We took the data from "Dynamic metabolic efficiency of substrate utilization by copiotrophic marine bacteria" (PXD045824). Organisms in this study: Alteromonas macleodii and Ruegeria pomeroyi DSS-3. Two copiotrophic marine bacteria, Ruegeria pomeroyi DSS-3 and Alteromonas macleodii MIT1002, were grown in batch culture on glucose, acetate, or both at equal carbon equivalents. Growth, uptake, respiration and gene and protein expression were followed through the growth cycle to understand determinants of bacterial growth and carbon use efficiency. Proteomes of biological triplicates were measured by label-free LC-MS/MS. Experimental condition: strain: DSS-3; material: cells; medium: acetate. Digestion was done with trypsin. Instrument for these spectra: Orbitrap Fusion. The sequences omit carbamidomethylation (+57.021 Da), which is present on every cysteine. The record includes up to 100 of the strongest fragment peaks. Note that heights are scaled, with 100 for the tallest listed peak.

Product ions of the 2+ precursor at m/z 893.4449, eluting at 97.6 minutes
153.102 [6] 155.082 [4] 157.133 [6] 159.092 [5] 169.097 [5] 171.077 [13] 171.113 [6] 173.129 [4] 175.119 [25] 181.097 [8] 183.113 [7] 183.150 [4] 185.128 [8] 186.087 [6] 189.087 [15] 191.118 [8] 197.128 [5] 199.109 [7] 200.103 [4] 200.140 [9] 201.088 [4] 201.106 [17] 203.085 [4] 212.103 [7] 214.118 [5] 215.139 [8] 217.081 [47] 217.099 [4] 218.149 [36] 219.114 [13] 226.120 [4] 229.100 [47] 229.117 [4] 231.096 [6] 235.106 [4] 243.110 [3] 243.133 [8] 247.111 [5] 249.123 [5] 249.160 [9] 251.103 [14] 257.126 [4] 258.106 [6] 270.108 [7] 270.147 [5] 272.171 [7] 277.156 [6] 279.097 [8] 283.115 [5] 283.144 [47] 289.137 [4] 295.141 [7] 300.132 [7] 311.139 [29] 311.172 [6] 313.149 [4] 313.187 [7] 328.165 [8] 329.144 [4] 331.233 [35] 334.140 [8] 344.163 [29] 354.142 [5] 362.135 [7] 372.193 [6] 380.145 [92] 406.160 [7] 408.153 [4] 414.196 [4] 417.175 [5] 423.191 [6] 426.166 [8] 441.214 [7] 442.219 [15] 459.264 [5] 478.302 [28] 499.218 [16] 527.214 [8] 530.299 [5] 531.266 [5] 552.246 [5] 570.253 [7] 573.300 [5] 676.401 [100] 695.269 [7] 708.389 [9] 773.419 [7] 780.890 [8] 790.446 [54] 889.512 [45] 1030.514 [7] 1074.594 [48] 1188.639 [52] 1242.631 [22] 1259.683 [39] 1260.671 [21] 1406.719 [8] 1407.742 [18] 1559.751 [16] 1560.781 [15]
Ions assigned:
* 157.133 = int(LA-28)
* 171.113 = int(PT-28)
* 181.097 = int(PT-18)
* 185.128 = int(LA)
* 186.087 = int(AN)
* 189.087 = a2
* 191.118 = int(FA-28)
* 199.109 = int(PT)
* 200.140 = y2-18
* 212.103 = int(NP)
* 214.118 = int(VN)
* 217.081 = b2
* 218.149 = y2
* 219.114 = int(FA)
* 243.110 = int(ANG)
* 249.123 = int(TF)
* 251.103 = int(DY-28)
* 279.097 = int(DY)
* 283.144 = int(YF-28)
* 295.141 = int(NPT-18)
* 300.132 = int(NGQ)
* 311.139 = int(YF)
* 311.172 = int(VNP)
* 313.149 = int(NPT)
* 331.233 = y3
* 362.135 = b3-18
* 380.145 = b3
* 426.166 = int(DYF)
* 478.302 = y4
* 499.218 = a4
* 527.214 = b4
* 530.299 = int(PTFLA)
* 676.401 = y6
* 695.269 = b6-17
* 773.419 = y7-17
* 790.446 = y7
* 889.512 = y8
* 1074.594 = y10
* 1188.639 = y11
* 1259.683 = y12
First choice: TDYFANGQVNPTFLAK [99%]
Molecular formula: C82H120N20O25 | Protein: Oxidoreductase, aldo/keto reductase family protein (SPO1298, Q5LTW4) | Residues: 236-251 | Species: Ruegeria pomeroyi | Observed mass: 1784.875 Da | Order not shown by the fragments: T1-D2, G7-Q8, P11-T12, A15-K16